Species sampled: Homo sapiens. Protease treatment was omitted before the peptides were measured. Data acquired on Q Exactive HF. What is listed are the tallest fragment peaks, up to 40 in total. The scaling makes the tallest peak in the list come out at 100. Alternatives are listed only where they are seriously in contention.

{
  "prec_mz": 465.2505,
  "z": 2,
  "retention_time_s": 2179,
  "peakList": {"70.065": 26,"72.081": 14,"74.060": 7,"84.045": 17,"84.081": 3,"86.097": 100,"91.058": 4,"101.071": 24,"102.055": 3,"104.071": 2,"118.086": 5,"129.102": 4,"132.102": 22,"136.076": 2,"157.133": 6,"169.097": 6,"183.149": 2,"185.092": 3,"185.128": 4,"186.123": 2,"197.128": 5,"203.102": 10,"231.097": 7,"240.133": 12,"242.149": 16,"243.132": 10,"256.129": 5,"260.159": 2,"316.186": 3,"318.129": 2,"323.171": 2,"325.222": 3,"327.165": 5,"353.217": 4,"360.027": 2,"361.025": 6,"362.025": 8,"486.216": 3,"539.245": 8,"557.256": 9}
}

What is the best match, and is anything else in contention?
TESPAALQL
P(correct): 0.99

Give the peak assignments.
- 70.065: immonium P
- 74.060: a1
- 84.045: immonium E-H2O
- 86.097: immonium L/I
- 101.071: immonium Q
- 102.055: immonium E
- 132.102: y1
- 157.133: AL-CO internal
- 169.097: PA internal
- 185.092: SP internal
- 185.128: AL internal
- 203.102: a2
- 231.097: b2
- 240.133: PAA internal
- 242.149: y2-H2O
- 243.132: y2-NH3
- 256.129: SPA internal
- 260.159: y2
- 318.129: b3
- 327.165: SPAA internal
- 353.217: PAAL internal
- 486.216: b5
- 539.245: b6-H2O
- 557.256: b6

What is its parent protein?
Stomatin (STOM, P27105), residues 242 to 250.